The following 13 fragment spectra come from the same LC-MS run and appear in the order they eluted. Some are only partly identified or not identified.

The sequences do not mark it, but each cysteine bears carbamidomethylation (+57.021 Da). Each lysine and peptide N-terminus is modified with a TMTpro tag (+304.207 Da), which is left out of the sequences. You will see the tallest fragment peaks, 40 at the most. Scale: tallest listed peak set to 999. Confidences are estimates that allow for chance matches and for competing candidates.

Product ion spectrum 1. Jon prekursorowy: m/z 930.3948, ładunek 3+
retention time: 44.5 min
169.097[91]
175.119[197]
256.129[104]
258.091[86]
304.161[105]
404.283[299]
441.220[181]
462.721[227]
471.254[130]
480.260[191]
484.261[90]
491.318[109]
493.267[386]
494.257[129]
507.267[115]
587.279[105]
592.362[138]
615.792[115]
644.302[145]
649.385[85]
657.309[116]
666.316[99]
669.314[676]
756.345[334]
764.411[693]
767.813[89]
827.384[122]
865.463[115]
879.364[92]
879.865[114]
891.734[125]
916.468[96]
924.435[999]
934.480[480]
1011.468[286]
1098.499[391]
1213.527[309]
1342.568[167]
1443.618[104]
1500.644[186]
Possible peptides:
- VSTGDTS(+79.97)PCGTEDSSPASPMHER | very high, 98%
Chemical formula: C102[13C]7H175N30[15N]2O47PS2; Theoretical neutral mass: 2788.1642 Da; Precursor mass error: -0.6 ppm; Neutral mass: 2788.163 Da
Ion assignments:
  169.097 internal-PA
  175.119 y1
  256.129 internal-SPA
  258.091 internal-PC
  304.161 y2
  404.283 b1
  441.220 y3
  462.721 y8^2+
  491.318 b2
  592.362 b3
  649.385 b4
  669.314 y5
  756.345 y6
  764.411 b5
  827.384 y7
  865.463 b6
  879.364 y16^2+
  879.865 y16^2+ isotope
  924.435 y8
  934.480 b7-H3PO4
  1011.468 y9
  1098.499 y10
  1213.527 y11
  1342.568 y12
  1443.618 y13
  1500.644 y14

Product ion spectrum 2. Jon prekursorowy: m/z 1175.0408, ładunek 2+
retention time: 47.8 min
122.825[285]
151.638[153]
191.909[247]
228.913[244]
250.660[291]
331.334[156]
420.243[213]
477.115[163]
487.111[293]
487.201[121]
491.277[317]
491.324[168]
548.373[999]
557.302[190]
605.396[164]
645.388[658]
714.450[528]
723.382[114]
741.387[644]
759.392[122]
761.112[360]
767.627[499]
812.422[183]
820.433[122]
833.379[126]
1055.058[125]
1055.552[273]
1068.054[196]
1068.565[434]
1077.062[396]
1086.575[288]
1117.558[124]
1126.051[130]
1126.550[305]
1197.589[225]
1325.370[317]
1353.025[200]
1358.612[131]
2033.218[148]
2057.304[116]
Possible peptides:
- DHTTPS(+79.97)ENGDVPS(+79.97)PK | moderate, 65%
- DHTT(+79.97)PSENGDVPS(+79.97)PK | very low, 20%
Localization is not certain.
Neutral mass: 2348.067 Da
Ion assignments for the leading candidate:
  420.243 b1
  548.373 y2
  557.302 b2
  714.450 y4-H3PO4
  741.387 b4-H2O
  759.392 b4
  812.422 y4
  1126.051 precursor-H3PO4^2+
  1126.550 precursor-H3PO4^2+ isotope
  1197.589 y8

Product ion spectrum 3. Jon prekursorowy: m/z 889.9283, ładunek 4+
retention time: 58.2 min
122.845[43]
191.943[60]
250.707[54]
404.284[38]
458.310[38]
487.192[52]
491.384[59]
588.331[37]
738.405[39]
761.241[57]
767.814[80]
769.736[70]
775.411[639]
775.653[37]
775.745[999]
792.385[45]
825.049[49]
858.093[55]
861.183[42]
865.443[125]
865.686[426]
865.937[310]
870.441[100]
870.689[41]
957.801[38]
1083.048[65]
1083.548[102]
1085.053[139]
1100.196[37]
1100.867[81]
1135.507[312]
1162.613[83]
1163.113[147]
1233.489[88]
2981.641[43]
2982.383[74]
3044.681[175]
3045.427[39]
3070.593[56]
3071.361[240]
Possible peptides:
- VS(+79.97)DSESEDPPRPQASDSESEELPKPR | low, 40%
- VSDS(+79.97)ESEDPPRPQASDSESEELPKPR | very low, 10%
- VSDSES(+79.97)EDPPRPQASDSESEELPKPR | very low, 5%
Localization is not certain.
Neutral mass: 3555.684 Da
Ion assignments for the leading candidate:
  404.284 b1
  588.331 b3-H3PO4
  738.405 y10^2+
  775.411 y18^3+
  775.745 y18^3+ isotope
  865.443 precursor-H3PO4^4+
  957.801 y23^3+
  1135.507 b8-H3PO4
  1162.613 y18^2+
  1163.113 y18^2+ isotope
  1233.489 b8

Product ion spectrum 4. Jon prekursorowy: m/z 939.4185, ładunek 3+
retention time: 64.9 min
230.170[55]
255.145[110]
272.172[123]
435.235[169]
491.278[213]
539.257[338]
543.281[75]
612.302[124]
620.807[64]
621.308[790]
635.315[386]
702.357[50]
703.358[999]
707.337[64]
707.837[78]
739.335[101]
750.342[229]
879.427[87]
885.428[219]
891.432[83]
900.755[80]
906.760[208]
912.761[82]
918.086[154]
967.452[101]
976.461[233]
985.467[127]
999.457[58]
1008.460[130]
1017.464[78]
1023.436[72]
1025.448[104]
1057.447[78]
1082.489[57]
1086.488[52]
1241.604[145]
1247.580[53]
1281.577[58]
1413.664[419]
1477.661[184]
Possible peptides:
- GEPDPERSS(+79.97)PPM(+15.99)LSADDAEYPR | high, 85%
- GEPDPERS(+79.97)SPPM(+15.99)LSADDAEYPR | very low, 5%
Localization is not certain.
Chemical formula: C109[13C]7H180N29[15N]2O46PS; Theoretical neutral mass: 2815.2333 Da; Precursor mass error: +0.1 ppm; From protein: SRC kinase signaling inhibitor 1 (Srcin1, Q9QWI6); Neutral mass: 2815.234 Da
Ion assignments for the leading candidate:
  255.145 y2-NH3
  272.172 y2
  435.235 y3
  491.278 b2
  543.281 b7^2+
  621.308 b9-H3PO4^2+
  635.315 y5
  703.358 b4
  707.337 y13-CH4SO^2+
  707.837 y13-CH4SO^2+ isotope
  739.335 y13^2+
  750.342 y6
  906.760 precursor-H3PO4^3+
  918.086 precursor-CH4SO^3+
  1008.460 y18-H3PO4^2+
  1023.436 y9
  1025.448 b16-NH3^2+
  1057.447 y18^2+
  1241.604 b9-H3PO4
  1413.664 y13-CH4SO
  1477.661 y13

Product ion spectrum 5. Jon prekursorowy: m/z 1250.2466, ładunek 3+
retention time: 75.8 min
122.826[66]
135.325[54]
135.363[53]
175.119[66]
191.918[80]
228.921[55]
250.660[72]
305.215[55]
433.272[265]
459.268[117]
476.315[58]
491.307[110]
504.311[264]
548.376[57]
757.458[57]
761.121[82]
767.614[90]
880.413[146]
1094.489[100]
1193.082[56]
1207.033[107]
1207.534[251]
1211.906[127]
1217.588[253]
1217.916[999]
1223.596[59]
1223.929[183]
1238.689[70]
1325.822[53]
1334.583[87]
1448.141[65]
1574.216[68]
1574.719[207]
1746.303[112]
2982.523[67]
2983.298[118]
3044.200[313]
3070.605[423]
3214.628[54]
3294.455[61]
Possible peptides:
- QAPGVGAVGGAS(+79.97)PEREEVGAGYNSEDEYEAAAAR | low, 60%
Neutral mass: 3747.718 Da
Ion assignments:
  175.119 y1
  305.215 whole tag
  433.272 b1
  459.268 y5
  476.315 a2
  504.311 b2
  757.458 b5
  880.413 y8
  1207.033 y22^2+
  1207.534 y22^2+ isotope
  1217.588 precursor-H3PO4^3+
  1217.916 precursor-H3PO4^3+ isotope
  1238.689 b12-H3PO4
  1574.216 y32-H3PO4^2+
  1574.719 y32-H3PO4^2+ isotope

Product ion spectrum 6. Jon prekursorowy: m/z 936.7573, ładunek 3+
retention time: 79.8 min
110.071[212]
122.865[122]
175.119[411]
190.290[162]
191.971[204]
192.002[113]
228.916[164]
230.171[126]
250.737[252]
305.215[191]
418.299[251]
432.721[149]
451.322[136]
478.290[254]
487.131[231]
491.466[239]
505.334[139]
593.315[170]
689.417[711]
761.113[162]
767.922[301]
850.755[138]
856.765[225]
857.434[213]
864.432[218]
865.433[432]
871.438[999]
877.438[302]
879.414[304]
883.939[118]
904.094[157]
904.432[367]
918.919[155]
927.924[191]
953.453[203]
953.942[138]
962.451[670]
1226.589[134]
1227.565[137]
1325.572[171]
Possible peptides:
- LSTT(+79.97)PS(+79.97)PTNSLHEDGVDDFRR | moderate, 80%
- LST(+79.97)TPS(+79.97)PTNSLHEDGVDDFRR | very low, 5%
Localization is not certain.
From protein: TOX high mobility group box family member 4 (Tox4, Q8BU11); Neutral mass: 2807.250 Da
Ion assignments for the leading candidate:
  110.071 H immonium
  175.119 y1
  305.215 whole tag
  418.299 b1
  432.721 y7^2+
  478.290 y3
  505.334 b2
  593.315 y4
  689.417 b4-H3PO4
  864.432 y7
  879.414 y15^2+
  904.094 precursor-H3PO4^3+
  904.432 precursor-H3PO4^3+ isotope

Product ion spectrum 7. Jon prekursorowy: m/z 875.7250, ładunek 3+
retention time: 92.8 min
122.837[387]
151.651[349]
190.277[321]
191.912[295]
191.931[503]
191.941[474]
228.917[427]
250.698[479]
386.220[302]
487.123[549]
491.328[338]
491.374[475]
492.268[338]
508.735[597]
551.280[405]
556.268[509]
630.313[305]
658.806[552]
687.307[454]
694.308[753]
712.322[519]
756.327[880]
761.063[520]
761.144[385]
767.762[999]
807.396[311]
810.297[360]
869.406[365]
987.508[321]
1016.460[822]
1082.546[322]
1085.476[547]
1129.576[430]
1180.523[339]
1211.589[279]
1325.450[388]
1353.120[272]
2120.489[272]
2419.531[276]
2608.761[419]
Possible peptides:
- S(+79.97)SAGSLESNVEGSIISS(+79.97)PHM(+15.99)R | low, 50%
- SS(+79.97)AGSLESNVEGSIISS(+79.97)PHM(+15.99)R | very low, 30%
Localization is not certain.
Neutral mass: 2624.153 Da
Ion assignments for the leading candidate:
  492.268 y4-CH4SO
  556.268 y4
  687.307 b4
  712.322 y6-H3PO4
  756.327 b5-H2O
  810.297 y6
  869.406 b6-H2O
  1016.460 b7
  1082.546 y10-H3PO4
  1180.523 y10
  1211.589 y11-H3PO4

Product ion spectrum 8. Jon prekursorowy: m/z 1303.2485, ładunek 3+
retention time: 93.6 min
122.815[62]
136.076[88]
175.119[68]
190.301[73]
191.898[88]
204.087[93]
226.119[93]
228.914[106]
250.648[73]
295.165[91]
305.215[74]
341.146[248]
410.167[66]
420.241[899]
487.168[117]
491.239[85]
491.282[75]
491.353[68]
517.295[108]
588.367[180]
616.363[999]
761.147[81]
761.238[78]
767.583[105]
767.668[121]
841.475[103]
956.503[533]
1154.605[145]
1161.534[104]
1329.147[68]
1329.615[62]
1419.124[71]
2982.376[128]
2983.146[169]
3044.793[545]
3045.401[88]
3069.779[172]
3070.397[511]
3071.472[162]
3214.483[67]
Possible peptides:
- DPVPQDPTPQNLACHHSQESLTSQES(+79.97)EDTYL | very low, 10%
- DPVPQDPTPQNLACHHSQESLTS(+79.97)QESEDTYL | very low, 10%
- DPVPQDPTPQNLACHHSQES(+79.97)LTSQESEDTYL | very low, 10%
- DPVPQDPTPQNLACHHS(+79.97)QESLTSQESEDTYL | very low, 10%
Localization is not certain.
Neutral mass: 3906.724 Da
Ion assignments for the leading candidate:
  136.076 Y immonium
  226.119 internal-PQ
  295.165 y2
  305.215 whole tag
  341.146 internal-PQD
  420.241 b1
  517.295 b2
  588.367 a3
  616.363 b3
  841.475 b5
  956.503 b6
  1154.605 b8

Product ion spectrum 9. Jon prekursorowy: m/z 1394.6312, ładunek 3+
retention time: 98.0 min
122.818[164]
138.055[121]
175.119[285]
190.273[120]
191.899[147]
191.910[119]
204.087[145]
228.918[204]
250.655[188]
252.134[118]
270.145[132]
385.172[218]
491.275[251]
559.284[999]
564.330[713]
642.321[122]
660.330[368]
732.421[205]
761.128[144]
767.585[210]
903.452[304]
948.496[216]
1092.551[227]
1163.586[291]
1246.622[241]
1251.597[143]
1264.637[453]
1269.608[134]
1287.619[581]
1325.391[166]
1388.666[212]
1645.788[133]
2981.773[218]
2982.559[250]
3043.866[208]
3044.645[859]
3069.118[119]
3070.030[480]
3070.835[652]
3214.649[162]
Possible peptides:
- SATPATDGSATPATDGS(+79.97)VT(+79.97)PATDGSITPATDGSVTPATDR | very low, 30%
- SATPATDGSATPAT(+79.97)DGSVT(+79.97)PATDGSITPATDGSVTPATDR | very low, 15%
- SATPATDGSATPATDGSVT(+79.97)PAT(+79.97)DGSITPATDGSVTPATDR | very low, 15%
- SATPATDGSATPAT(+79.97)DGS(+79.97)VTPATDGSITPATDGSVTPATDR | very low, 5%
Localization is not certain.
Neutral mass: 4180.872 Da
Ion assignments for the leading candidate:
  175.119 y1
  252.134 internal-ATP-H2O
  270.145 internal-ATP
  385.172 internal-PATD
  559.284 y5
  564.330 b3
  642.321 y6-H2O
  660.330 y6
  732.421 b5
  903.452 y9
  948.496 b7
  1092.551 b9
  1163.586 b10
  1246.622 b11-H2O
  1264.637 b11
  1269.608 y13-H2O
  1287.619 y13
  1388.666 y14

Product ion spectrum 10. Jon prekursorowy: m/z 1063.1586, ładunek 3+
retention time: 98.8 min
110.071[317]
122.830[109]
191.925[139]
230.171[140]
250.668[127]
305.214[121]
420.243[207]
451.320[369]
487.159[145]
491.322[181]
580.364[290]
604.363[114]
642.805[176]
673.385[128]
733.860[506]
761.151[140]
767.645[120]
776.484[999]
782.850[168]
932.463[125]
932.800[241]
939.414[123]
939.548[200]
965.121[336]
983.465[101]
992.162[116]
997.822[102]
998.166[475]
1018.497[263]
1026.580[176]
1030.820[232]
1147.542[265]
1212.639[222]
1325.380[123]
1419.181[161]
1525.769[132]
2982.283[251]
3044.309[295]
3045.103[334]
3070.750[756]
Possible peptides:
- DIAS(+79.97)ETDEHLS(+79.97)PTDGESYPVEK | moderate, 75%
- DIASET(+79.97)DEHLS(+79.97)PTDGESYPVEK | very low, 10%
Localization is not certain.
From protein: A-kinase anchor protein 17B (Akap17b, A2A3V1); Neutral mass: 3186.454 Da
Ion assignments for the leading candidate:
  110.071 H immonium
  305.214 whole tag
  420.243 b1
  451.320 y1
  580.364 y2
  604.363 b3
  642.805 b9-H3PO4^2+
  673.385 b4-H3PO4
  776.484 y4
  782.850 b11-H3PO4^2+
  939.414 b14-H3PO4^2+
  939.548 y5
  1018.497 b7-H3PO4
  1026.580 y6
  1147.542 b8-H3PO4
  1212.639 y8
  1525.769 y11

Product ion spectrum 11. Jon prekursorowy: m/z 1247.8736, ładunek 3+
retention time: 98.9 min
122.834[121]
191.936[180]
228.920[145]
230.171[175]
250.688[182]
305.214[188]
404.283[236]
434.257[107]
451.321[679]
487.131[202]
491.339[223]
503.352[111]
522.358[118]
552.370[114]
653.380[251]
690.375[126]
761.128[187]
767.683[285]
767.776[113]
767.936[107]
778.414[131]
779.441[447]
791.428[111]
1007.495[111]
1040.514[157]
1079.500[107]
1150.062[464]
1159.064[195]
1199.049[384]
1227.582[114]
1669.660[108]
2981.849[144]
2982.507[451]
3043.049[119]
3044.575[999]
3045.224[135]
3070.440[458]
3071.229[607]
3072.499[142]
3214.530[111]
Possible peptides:
- EGTQASEGYFSQSQEEEFAQS(+79.97)EEPCAK | low, 55%
- EGTQASEGYFS(+79.97)QSQEEEFAQSEEPCAK | very low, 15%
- EGTQASEGYFSQS(+79.97)QEEEFAQSEEPCAK | very low, 10%
Localization is not certain.
From protein: Drebrin (Dbn1, Q9QXS6); Neutral mass: 3740.599 Da
Ion assignments for the leading candidate:
  305.214 whole tag
  434.257 b1
  451.321 y1
  522.358 y2
  779.441 y4
  791.428 b5
  1007.495 b7
  1227.582 b9

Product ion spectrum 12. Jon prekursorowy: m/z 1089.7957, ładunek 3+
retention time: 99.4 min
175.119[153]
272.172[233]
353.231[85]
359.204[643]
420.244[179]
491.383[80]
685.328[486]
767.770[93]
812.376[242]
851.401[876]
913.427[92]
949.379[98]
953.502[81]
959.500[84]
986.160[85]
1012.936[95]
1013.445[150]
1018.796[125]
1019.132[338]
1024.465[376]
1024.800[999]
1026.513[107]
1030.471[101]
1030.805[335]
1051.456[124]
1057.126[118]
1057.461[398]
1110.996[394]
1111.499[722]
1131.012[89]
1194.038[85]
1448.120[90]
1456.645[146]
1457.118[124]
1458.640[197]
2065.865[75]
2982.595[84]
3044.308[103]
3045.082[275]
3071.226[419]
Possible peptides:
- DNYDTIYTGCDMDRLT(+79.97)PS(+79.97)PNDSPR | high, 85%
Chemical formula: C123[13C]7H202N34[15N]2O54P2S2; Theoretical neutral mass: 3266.3259 Da; Precursor mass error: +12.0 ppm; From protein: T-box brain protein 1 (Tbr1, Q64336); Neutral mass: 3266.365 Da
Ion assignments:
  175.119 y1
  272.172 y2
  359.204 y3
  420.244 b1
  685.328 y6
  812.376 b4
  851.401 y8-H3PO4
  913.427 b5
  949.379 y8
  1012.936 b14^2+
  1013.445 b14^2+ isotope
  1026.513 b6
  1057.126 precursor-H3PO4^3+
  1057.461 precursor-H3PO4^3+ isotope
  1110.996 b16-H3PO4^2+
  1111.499 b16-H3PO4^2+ isotope

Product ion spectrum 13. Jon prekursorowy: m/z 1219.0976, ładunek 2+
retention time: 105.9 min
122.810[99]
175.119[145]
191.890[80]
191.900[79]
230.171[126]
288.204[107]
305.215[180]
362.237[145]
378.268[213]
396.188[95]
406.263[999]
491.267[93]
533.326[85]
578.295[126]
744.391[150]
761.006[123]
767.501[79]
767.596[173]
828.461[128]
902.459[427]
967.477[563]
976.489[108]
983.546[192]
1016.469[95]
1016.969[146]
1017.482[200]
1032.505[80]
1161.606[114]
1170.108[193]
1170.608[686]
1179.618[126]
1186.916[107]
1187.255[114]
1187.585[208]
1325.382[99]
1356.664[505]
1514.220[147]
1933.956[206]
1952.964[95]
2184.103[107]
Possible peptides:
- TPPSNLS(+79.97)PIEDASPTEELR | low, 60%
- TPPS(+79.97)NLSPIEDASPTEELR | very low, 30%
Localization is not certain.
Neutral mass: 2436.181 Da
Ion assignments for the leading candidate:
  175.119 y1
  288.204 y2
  305.215 whole tag
  378.268 a1
  396.188 internal-PPSN
  406.263 b1
  744.391 y6
  902.459 y8
  967.477 y18-H3PO4^2+
  983.546 b7-H3PO4
  1016.469 y18^2+
  1016.969 y18^2+ isotope
  1017.482 y9
  1170.108 precursor-H3PO4^2+
  1356.664 y12
  1933.956 y18-H3PO4

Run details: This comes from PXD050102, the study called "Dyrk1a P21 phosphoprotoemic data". The sample originates from Mus musculus. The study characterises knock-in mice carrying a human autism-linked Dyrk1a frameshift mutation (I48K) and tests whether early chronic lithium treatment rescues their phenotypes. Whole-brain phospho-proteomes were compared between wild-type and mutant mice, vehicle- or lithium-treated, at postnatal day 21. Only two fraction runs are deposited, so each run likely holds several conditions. Conditions of this sample: material: whole brain; time: postnatal day 21; extract: phosphopeptide immunoaffinity enrichment. Proteins were proteolysed with trypsin. Spectra were recorded on Orbitrap Fusion using HCD fragmentation.